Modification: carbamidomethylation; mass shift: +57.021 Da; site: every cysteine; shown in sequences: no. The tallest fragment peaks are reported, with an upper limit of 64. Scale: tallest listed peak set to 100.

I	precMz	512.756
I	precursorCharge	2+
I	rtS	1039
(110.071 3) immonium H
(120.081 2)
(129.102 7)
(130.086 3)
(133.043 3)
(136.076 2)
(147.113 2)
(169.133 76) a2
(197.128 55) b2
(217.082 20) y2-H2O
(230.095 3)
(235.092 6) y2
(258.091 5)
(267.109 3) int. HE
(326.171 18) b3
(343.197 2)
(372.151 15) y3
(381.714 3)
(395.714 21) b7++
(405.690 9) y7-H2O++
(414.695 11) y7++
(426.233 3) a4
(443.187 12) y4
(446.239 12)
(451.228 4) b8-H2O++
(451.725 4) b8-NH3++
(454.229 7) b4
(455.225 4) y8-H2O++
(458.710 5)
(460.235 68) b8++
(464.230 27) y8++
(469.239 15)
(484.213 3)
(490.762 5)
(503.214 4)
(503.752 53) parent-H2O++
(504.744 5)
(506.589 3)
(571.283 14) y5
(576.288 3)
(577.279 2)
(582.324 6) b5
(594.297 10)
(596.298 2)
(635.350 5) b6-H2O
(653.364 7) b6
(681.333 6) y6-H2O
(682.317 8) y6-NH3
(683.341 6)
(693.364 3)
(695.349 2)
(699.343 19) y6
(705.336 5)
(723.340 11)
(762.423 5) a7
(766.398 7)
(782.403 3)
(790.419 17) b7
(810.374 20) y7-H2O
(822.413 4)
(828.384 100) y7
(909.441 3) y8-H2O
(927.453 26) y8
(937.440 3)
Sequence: PVEQKAHES
Confidence: 0.99
Lower-ranked matches: none
PTMs: none
Calculated mass: 1023.4985 Da
Backbone bonds with an ion: 8 of 8

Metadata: Recorded for this sample: run type: standard. Fragmentation method: HCD. Sample: chemically synthesised peptides.